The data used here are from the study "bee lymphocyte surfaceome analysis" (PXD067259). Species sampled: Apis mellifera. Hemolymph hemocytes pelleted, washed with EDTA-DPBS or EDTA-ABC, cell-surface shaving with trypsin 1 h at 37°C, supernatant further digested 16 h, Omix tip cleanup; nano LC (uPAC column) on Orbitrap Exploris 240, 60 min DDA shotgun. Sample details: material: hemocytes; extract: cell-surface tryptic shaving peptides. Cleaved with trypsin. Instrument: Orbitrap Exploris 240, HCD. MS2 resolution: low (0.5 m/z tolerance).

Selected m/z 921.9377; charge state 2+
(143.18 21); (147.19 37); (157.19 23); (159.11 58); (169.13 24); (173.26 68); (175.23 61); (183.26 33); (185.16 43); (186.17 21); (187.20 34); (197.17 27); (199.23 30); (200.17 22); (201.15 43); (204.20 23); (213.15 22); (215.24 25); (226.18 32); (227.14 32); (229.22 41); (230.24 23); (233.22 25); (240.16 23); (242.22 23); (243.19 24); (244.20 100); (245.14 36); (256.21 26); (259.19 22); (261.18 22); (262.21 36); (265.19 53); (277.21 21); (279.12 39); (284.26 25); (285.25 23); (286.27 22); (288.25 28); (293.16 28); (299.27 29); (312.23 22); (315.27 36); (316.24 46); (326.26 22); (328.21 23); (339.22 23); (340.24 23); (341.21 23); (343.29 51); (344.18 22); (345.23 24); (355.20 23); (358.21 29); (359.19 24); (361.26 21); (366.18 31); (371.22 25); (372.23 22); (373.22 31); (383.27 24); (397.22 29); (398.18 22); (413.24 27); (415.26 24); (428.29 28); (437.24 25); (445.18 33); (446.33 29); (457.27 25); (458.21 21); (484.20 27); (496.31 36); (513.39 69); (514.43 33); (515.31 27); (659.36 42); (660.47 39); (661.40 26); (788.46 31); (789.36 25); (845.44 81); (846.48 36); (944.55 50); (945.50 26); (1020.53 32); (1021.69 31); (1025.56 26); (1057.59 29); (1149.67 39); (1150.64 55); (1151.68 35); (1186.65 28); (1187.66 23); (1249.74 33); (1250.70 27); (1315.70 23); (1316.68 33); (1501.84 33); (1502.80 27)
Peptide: SAYDSAVETMQFPQIR
P(correct): 90%
PTMs: none
Chemical formula: C80H123N21O27S
Theoretical neutral mass: 1841.8618 Da
Matched intensity: 12%
From protein: ATP-citrate synthase (550686, A0A7M7GSA8)
Order not fixed by the main ion series: S1-A2, Y3-D4, S5-V7, T9-M10, Q11-F12, P13-Q14
Fragment matches: 513.39: y4; 175.23: y1; 159.11: b2; 1149.67: y9; 1020.53: y8; 788.46: y6; 288.25: y2; 437.24: b4; 157.19: y1-H2O